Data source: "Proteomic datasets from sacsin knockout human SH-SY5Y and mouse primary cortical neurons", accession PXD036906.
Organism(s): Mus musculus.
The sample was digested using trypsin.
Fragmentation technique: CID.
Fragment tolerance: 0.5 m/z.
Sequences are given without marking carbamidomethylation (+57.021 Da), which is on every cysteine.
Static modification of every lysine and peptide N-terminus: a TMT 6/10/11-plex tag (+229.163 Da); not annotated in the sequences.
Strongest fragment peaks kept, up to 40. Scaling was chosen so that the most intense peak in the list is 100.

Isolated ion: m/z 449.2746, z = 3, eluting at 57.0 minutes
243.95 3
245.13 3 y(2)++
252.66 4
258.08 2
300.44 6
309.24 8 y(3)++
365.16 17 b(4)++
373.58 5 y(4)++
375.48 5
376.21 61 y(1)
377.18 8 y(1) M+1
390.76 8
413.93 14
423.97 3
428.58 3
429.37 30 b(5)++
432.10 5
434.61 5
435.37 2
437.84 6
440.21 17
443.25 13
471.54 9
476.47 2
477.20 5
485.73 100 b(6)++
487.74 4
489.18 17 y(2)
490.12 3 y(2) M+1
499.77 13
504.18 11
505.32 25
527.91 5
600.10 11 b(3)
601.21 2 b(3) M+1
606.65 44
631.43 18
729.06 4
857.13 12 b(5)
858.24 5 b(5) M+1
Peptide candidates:
#1 QIEEQIK: 55%
#2 EIEQQIK: 35%
#3 QEIQELK: 10%